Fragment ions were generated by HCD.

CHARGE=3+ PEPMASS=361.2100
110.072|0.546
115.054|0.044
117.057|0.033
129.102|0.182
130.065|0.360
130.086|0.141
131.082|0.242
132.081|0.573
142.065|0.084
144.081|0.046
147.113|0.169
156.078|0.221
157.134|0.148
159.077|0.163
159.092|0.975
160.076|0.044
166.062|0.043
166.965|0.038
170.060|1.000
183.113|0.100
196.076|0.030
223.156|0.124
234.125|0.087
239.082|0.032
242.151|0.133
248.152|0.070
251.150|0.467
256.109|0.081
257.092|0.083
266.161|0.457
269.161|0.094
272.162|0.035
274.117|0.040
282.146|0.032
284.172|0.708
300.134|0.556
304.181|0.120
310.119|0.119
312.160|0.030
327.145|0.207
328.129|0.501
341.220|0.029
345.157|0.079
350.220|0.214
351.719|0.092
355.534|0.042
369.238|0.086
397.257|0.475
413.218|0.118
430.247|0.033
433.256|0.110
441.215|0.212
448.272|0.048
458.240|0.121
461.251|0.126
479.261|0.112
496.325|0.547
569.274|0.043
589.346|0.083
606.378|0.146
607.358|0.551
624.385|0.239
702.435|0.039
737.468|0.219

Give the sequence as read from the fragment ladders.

The 3+ precursor ion, m/z 361.2100, has neutral mass 1080.608 Da.

y ions in order from the C-terminus, measured from water plus a proton (19.018):
y1 147.113: +128.095 = K
y2 284.172: +137.059 = H
y3 397.257: +113.085 = L/I
y4 496.325: +99.068 = V
y5 624.385: +128.060 = Q
y6 737.468: +113.083 = L/I
Between the last y ion and the whole peptide (MH+): 344.15 = a gap (residues unknown)

The b series goes from the N-terminus, and its starting value is a proton (1.007):
b2 274.117: +273.110 = possibly C(+57.02) + L/I, or S + W
b3 345.157: +71.040 = A
b4 458.240: +113.083 = L/I

Putting the steps together: <gap 273.110>ALQVLHK. This is not a full sequence. L stands for leucine or isoleucine, which have the same mass.

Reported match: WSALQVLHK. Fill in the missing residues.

WS accounts for the 273.110 gap (calc. 273.111).
Total: 1080.608 Da calculated, 1080.608 Da from the precursor.

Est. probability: 99%
Explained peaks: 110.07 imm. H | 129.10 y1-H2O | 130.09 y1-NH3 | 131.08 int. SA-CO | 147.11 y1 | 159.08 int. SA | 159.09 imm. W | 223.16 int. LH-CO | 242.15 int. LQ | 251.15 int. LH | 256.11 b2-H2O | 266.16 y2-H2O | 272.16 int. SAL | 274.12 b2 | 284.17 y2 | 304.18 y5-NH3^2+ | 327.15 b3-H2O | 341.22 int. LQV | 345.16 b3 | 350.22 int. VLH | 355.53 p-NH3^3+ | 369.24 y6^2+ | 397.26 y3 | 430.25 a4 | 448.27 y8^2+ | 458.24 b4 | 496.33 y4 | 569.27 b5-NH3 | 607.36 y5-NH3 | 624.39 y5 | 737.47 y6